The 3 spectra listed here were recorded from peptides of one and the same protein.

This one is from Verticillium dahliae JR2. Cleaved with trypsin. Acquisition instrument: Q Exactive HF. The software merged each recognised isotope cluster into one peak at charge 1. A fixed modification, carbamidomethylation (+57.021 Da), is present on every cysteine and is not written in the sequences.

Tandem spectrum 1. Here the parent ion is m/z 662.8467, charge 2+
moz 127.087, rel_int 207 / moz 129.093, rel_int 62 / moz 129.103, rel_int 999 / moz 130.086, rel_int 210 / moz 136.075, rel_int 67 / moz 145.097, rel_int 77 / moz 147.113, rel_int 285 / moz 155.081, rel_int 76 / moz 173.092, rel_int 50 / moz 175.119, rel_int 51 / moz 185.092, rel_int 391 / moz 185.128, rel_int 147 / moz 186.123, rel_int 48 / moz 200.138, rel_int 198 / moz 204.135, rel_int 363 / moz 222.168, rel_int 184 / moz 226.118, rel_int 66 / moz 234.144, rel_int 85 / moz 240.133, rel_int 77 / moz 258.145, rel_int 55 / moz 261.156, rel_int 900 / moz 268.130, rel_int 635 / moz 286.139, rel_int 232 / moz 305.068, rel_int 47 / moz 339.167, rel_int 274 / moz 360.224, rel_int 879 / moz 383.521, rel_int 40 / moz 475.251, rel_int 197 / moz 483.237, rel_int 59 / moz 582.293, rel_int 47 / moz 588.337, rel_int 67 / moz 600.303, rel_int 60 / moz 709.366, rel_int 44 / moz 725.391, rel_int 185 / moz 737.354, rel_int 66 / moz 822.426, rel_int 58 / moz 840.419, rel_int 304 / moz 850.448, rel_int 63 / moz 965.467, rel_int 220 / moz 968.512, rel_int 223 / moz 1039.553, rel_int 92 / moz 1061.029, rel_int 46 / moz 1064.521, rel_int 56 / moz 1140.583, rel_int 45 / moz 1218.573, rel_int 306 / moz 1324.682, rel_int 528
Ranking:
1. [+42.0106]-AATAKDHLDVGGK (prob. 99%)
Assigned peaks:
moz 127.087, rel_int 207, annotation n/a / moz 129.093, rel_int 62, annotation n/a / moz 129.103, rel_int 999, annotation y(1)-18 / moz 130.086, rel_int 210, annotation y(1)-17 / moz 136.075, rel_int 67, annotation n/a / moz 145.097, rel_int 77, annotation int AT-28 / moz 147.113, rel_int 285, annotation y(1) / moz 155.081, rel_int 76, annotation int AT-18 / moz 173.092, rel_int 50, annotation int AT / moz 175.119, rel_int 51, annotation n/a / moz 185.092, rel_int 391, annotation b(2) / moz 185.128, rel_int 147, annotation n/a / moz 186.123, rel_int 48, annotation y(2)-18 / moz 200.138, rel_int 198, annotation int AK / moz 204.135, rel_int 363, annotation y(2) / moz 222.168, rel_int 184, annotation n/a / moz 226.118, rel_int 66, annotation n/a / moz 234.144, rel_int 85, annotation n/a / moz 240.133, rel_int 77, annotation n/a / moz 258.145, rel_int 55, annotation a(3) / moz 261.156, rel_int 900, annotation y(3) / moz 268.130, rel_int 635, annotation b(3)-18 / moz 286.139, rel_int 232, annotation b(3) / moz 305.068, rel_int 47, annotation n/a / moz 339.167, rel_int 274, annotation b(4)-18 / moz 360.224, rel_int 879, annotation y(4) / moz 383.521, rel_int 40, annotation n/a / moz 475.251, rel_int 197, annotation y(5) / moz 483.237, rel_int 59, annotation b(9)^2+ / moz 582.293, rel_int 47, annotation b(6)-18 / moz 588.337, rel_int 67, annotation y(6) / moz 600.303, rel_int 60, annotation b(6) / moz 709.366, rel_int 44, annotation a(7) / moz 725.391, rel_int 185, annotation y(7) / moz 737.354, rel_int 66, annotation b(7) / moz 822.426, rel_int 58, annotation n/a / moz 840.419, rel_int 304, annotation y(8) / moz 850.448, rel_int 63, annotation b(8) / moz 965.467, rel_int 220, annotation b(9) / moz 968.512, rel_int 223, annotation y(9) / moz 1039.553, rel_int 92, annotation y(10) / moz 1061.029, rel_int 46, annotation n/a / moz 1064.521, rel_int 56, annotation b(10) / moz 1140.583, rel_int 45, annotation n/a / moz 1218.573, rel_int 306, annotation n/a / moz 1324.682, rel_int 528, annotation precursor

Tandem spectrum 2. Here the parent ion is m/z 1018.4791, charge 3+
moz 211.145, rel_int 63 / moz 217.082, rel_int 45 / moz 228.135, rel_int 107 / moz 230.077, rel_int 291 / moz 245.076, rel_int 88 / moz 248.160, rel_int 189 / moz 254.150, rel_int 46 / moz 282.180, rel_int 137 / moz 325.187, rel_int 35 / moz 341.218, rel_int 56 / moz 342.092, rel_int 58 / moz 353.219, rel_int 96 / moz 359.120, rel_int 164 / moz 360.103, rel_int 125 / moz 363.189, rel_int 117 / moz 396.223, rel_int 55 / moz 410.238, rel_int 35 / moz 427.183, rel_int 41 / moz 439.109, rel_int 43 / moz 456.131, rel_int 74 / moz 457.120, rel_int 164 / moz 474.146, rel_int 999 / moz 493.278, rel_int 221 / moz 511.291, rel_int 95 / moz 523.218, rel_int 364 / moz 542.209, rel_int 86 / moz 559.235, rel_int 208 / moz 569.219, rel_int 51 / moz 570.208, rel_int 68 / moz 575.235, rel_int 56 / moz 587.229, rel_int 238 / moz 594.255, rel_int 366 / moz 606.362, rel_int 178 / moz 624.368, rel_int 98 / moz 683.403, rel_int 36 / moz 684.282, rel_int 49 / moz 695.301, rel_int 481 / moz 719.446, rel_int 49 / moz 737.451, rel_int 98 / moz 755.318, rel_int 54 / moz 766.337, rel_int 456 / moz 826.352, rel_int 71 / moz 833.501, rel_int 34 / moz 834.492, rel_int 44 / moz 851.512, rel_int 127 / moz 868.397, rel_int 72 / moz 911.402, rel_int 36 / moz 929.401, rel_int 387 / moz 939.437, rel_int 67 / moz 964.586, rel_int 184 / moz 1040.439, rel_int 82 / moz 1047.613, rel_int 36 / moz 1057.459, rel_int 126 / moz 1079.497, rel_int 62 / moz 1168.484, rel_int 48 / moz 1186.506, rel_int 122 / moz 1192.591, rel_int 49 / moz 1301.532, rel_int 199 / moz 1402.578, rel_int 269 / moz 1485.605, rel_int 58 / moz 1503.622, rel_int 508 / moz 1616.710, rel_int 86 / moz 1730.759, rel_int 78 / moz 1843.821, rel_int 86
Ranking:
1. NDEDIPLAAGTILNITTDEQYATACDTK (prob. 99%)
Assigned peaks:
moz 211.145, rel_int 63, annotation int IP / moz 217.082, rel_int 45, annotation int TD / moz 228.135, rel_int 107, annotation int LN / moz 230.077, rel_int 291, annotation b(2) / moz 245.076, rel_int 88, annotation int DE / moz 248.160, rel_int 189, annotation y(2) / moz 254.150, rel_int 46, annotation n/a / moz 282.180, rel_int 137, annotation int PLA / moz 325.187, rel_int 35, annotation n/a / moz 341.218, rel_int 56, annotation int ILN / moz 342.092, rel_int 58, annotation b(3)-17 / moz 353.219, rel_int 96, annotation int PLAA / moz 359.120, rel_int 164, annotation b(3) / moz 360.103, rel_int 125, annotation int DED / moz 363.189, rel_int 117, annotation y(3) / moz 396.223, rel_int 55, annotation n/a / moz 410.238, rel_int 35, annotation int PLAAG / moz 427.183, rel_int 41, annotation n/a / moz 439.109, rel_int 43, annotation n/a / moz 456.131, rel_int 74, annotation b(4)-18 / moz 457.120, rel_int 164, annotation b(4)-17 / moz 474.146, rel_int 999, annotation b(4) / moz 493.278, rel_int 221, annotation n/a / moz 511.291, rel_int 95, annotation n/a / moz 523.218, rel_int 364, annotation y(4) / moz 542.209, rel_int 86, annotation n/a / moz 559.235, rel_int 208, annotation a(5) / moz 569.219, rel_int 51, annotation b(5)-18 / moz 570.208, rel_int 68, annotation b(5)-17 / moz 575.235, rel_int 56, annotation n/a / moz 587.229, rel_int 238, annotation b(5) / moz 594.255, rel_int 366, annotation y(5) / moz 606.362, rel_int 178, annotation n/a / moz 624.368, rel_int 98, annotation n/a / moz 683.403, rel_int 36, annotation n/a / moz 684.282, rel_int 49, annotation b(6) / moz 695.301, rel_int 481, annotation y(6) / moz 719.446, rel_int 49, annotation n/a / moz 737.451, rel_int 98, annotation n/a / moz 755.318, rel_int 54, annotation n/a / moz 766.337, rel_int 456, annotation y(7) / moz 826.352, rel_int 71, annotation n/a / moz 833.501, rel_int 34, annotation n/a / moz 834.492, rel_int 44, annotation n/a / moz 851.512, rel_int 127, annotation n/a / moz 868.397, rel_int 72, annotation b(8) / moz 911.402, rel_int 36, annotation n/a / moz 929.401, rel_int 387, annotation y(8) / moz 939.437, rel_int 67, annotation b(9) / moz 964.586, rel_int 184, annotation n/a / moz 1040.439, rel_int 82, annotation y(9)-17 / moz 1047.613, rel_int 36, annotation n/a / moz 1057.459, rel_int 126, annotation y(9) / moz 1079.497, rel_int 62, annotation b(11)-18 / moz 1168.484, rel_int 48, annotation y(10)-18 / moz 1186.506, rel_int 122, annotation y(10) / moz 1192.591, rel_int 49, annotation b(12)-18 / moz 1301.532, rel_int 199, annotation y(11) / moz 1402.578, rel_int 269, annotation y(12) / moz 1485.605, rel_int 58, annotation y(13)-18 / moz 1503.622, rel_int 508, annotation y(13) / moz 1616.710, rel_int 86, annotation y(14) / moz 1730.759, rel_int 78, annotation y(15) / moz 1843.821, rel_int 86, annotation y(16)

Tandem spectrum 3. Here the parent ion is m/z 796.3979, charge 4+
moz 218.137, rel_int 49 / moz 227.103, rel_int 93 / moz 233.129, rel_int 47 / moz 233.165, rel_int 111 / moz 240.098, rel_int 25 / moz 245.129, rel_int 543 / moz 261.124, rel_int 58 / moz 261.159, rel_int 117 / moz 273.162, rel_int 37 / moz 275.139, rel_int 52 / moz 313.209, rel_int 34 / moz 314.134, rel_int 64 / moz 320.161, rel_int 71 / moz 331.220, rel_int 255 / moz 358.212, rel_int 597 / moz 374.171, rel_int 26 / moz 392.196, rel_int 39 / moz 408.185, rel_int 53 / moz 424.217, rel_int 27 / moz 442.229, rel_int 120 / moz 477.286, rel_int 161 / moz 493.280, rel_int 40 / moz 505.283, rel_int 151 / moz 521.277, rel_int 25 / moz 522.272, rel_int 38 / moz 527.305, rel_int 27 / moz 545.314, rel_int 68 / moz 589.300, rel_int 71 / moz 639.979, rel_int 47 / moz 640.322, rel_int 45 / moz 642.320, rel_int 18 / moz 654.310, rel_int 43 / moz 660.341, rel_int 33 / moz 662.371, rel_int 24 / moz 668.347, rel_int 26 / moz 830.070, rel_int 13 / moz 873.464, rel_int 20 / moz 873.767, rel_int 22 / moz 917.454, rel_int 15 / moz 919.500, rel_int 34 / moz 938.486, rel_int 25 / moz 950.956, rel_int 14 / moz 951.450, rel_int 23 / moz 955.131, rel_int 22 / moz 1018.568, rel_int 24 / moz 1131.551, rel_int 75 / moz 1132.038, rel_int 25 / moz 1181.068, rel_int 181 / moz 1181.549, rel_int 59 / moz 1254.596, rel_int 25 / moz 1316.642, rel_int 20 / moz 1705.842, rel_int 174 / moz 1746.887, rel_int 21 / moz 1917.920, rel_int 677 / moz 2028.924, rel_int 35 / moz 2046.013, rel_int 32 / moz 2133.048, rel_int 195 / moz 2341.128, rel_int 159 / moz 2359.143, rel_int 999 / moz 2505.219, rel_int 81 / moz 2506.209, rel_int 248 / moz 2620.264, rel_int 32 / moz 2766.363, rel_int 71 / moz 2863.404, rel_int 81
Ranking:
1. GVYPFLFPESKPDFNKVNWQEDVDRR (prob. 99%)
Assigned peaks:
moz 218.137, rel_int 49, annotation n/a / moz 227.103, rel_int 93, annotation int PE / moz 233.129, rel_int 47, annotation int YP-28 / moz 233.165, rel_int 111, annotation int FL-28 / moz 240.098, rel_int 25, annotation n/a / moz 245.129, rel_int 543, annotation int PF / moz 261.124, rel_int 58, annotation int YP / moz 261.159, rel_int 117, annotation int FL / moz 273.162, rel_int 37, annotation y(4)^2+ / moz 275.139, rel_int 52, annotation n/a / moz 313.209, rel_int 34, annotation y(2)-18 / moz 314.134, rel_int 64, annotation int PES / moz 320.161, rel_int 71, annotation b(3) / moz 331.220, rel_int 255, annotation y(2) / moz 358.212, rel_int 597, annotation int PFL / moz 374.171, rel_int 26, annotation int FPE / moz 392.196, rel_int 39, annotation n/a / moz 408.185, rel_int 53, annotation n/a / moz 424.217, rel_int 27, annotation n/a / moz 442.229, rel_int 120, annotation int PESK / moz 477.286, rel_int 161, annotation n/a / moz 493.280, rel_int 40, annotation n/a / moz 505.283, rel_int 151, annotation int PFLF / moz 521.277, rel_int 25, annotation int YPFL / moz 522.272, rel_int 38, annotation n/a / moz 527.305, rel_int 27, annotation y(4)-18 / moz 545.314, rel_int 68, annotation y(4) / moz 589.300, rel_int 71, annotation n/a / moz 639.979, rel_int 47, annotation y(15)^3+ / moz 640.322, rel_int 45, annotation n/a / moz 642.320, rel_int 18, annotation n/a / moz 654.310, rel_int 43, annotation int PESKPD / moz 660.341, rel_int 33, annotation y(5) / moz 662.371, rel_int 24, annotation n/a / moz 668.347, rel_int 26, annotation n/a / moz 830.070, rel_int 13, annotation n/a / moz 873.464, rel_int 20, annotation n/a / moz 873.767, rel_int 22, annotation y(21)^3+ / moz 917.454, rel_int 15, annotation y(7) / moz 919.500, rel_int 34, annotation n/a / moz 938.486, rel_int 25, annotation n/a / moz 950.956, rel_int 14, annotation y(15)-17^2+ / moz 951.450, rel_int 23, annotation b(24)^3+ / moz 955.131, rel_int 22, annotation y(23)^3+ / moz 1018.568, rel_int 24, annotation n/a / moz 1131.551, rel_int 75, annotation y(18)^2+ / moz 1132.038, rel_int 25, annotation n/a / moz 1181.068, rel_int 181, annotation n/a / moz 1181.549, rel_int 59, annotation n/a / moz 1254.596, rel_int 25, annotation n/a / moz 1316.642, rel_int 20, annotation y(10) / moz 1705.842, rel_int 174, annotation y(13) / moz 1746.887, rel_int 21, annotation n/a / moz 1917.920, rel_int 677, annotation y(15) / moz 2028.924, rel_int 35, annotation n/a / moz 2046.013, rel_int 32, annotation y(16) / moz 2133.048, rel_int 195, annotation y(17) / moz 2341.128, rel_int 159, annotation y(19)-18 / moz 2359.143, rel_int 999, annotation y(19) / moz 2505.219, rel_int 81, annotation b(21)-18 / moz 2506.209, rel_int 248, annotation y(20) / moz 2620.264, rel_int 32, annotation b(22)-18 / moz 2766.363, rel_int 71, annotation y(22) / moz 2863.404, rel_int 81, annotation y(23)

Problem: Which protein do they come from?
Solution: Pyruvate kinase (BJF96_g1219, A0A2J8CF38).

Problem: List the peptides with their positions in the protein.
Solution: AATAKDHLDVGGK (2-14), NDEDIPLAAGTILNITTDEQYATACDTK (110-137), GVYPFLFPESKPDFNKVNWQEDVDRR (451-476).

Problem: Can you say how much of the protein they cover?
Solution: 67 out of 527 residues (13%).